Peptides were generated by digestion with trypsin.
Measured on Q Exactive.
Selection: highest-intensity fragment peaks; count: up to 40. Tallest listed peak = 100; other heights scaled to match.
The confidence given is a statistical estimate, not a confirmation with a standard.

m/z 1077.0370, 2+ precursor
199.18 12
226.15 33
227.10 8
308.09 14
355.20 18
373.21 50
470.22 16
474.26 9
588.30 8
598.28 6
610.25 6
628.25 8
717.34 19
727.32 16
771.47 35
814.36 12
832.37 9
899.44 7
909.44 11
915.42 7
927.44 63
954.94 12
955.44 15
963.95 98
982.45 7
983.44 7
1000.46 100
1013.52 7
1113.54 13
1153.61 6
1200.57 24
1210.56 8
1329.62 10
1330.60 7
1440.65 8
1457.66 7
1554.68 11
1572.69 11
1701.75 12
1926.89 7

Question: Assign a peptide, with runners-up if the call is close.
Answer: LIPKEDQESLPADENTPEK
ID confidence: 99%

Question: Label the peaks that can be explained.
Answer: 373.21: y3, 474.26: y4, 588.30: y5, 717.34: y6, 832.37: y7, 1000.46: y9, 1113.54: y10, 1200.57: y11, 1329.62: y12, 1457.66: y13, 1572.69: y14, 1701.75: y15, 915.42: y16 2+, 1926.89: y17, 963.95: y17 2+, 1153.61: b10, 355.20: y3-H2O, 814.36: y7-H2O, 982.45: y9-H2O, 983.44: y9-NH3, 1440.65: y13-NH3, 1554.68: y14-H2O, 954.94: y17-H2O 2+, 955.44: y17-NH3 2+, 199.18: a2, 226.15: internal PK, 227.10: internal PE, 470.22: internal PKED, 598.28: internal PKEDQ, 628.25: internal PADENT, 727.32: internal PKEDQE